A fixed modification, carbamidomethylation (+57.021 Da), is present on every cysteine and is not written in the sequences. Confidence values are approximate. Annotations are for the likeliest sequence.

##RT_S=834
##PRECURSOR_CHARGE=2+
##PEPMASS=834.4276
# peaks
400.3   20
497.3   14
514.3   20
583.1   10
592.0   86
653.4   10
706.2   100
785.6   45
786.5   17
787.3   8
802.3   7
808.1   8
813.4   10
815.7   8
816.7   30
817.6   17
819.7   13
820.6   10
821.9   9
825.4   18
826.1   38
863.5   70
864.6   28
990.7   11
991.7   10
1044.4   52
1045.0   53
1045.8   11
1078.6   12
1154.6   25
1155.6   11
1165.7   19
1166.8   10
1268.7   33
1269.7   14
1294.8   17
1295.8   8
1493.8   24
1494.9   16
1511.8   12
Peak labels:
706.2 → y12^2
592.0 → y10^2
863.5 → y7-NH3
1268.7 → b12
864.6 → y7-NH3 M+1
1154.6 → b11
1493.8 → b14
400.3 → y3
514.3 → y4
1165.7 → y10-NH3
825.4 → precursor-H2O^2
1494.9 → b14 M+1
1269.7 → b12 M+1
497.3 → y4-NH3
1078.6 → y9-NH3
1155.6 → b11 M+1
653.4 → y5-NH3
583.1 → y10-H2O^2
1166.8 → y10-NH3 M+1
Proposed sequence: GAEVESSQPLRNPQR (confidence 90%)
PTMs: none; Calculated mass: 1666.8387 Da; Precursor mass error: +1.2 ppm; Intensity explained: 58%; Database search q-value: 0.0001; Protein match: Cation-independent mannose-6-phosphate receptor (Igf2r, G3V824); Residues: 2416-2430; Species: Rattus norvegicus; Neutral mass: 1666.841 Da; Order not shown by the fragments: G1-E3, V4-E5, S6-R11, P13-Q14

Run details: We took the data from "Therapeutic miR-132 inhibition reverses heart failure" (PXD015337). This one is from Rattus norvegicus. Neonatal rat cardiomyocytes were transfected with pre-miR-132 or a negative control miRNA to study how miR-132 overexpression changes the membrane proteome. The proteomic data support a larger study of antimiR-132 as a heart failure therapy. Recorded for this sample: material: neonatal rat cardiomyocytes, membrane protein fraction. Enzymatic digestion was performed using trypsin. Instrument for these spectra: Orbitrap Fusion Lumos. MS2 resolution: low (0.5 m/z tolerance).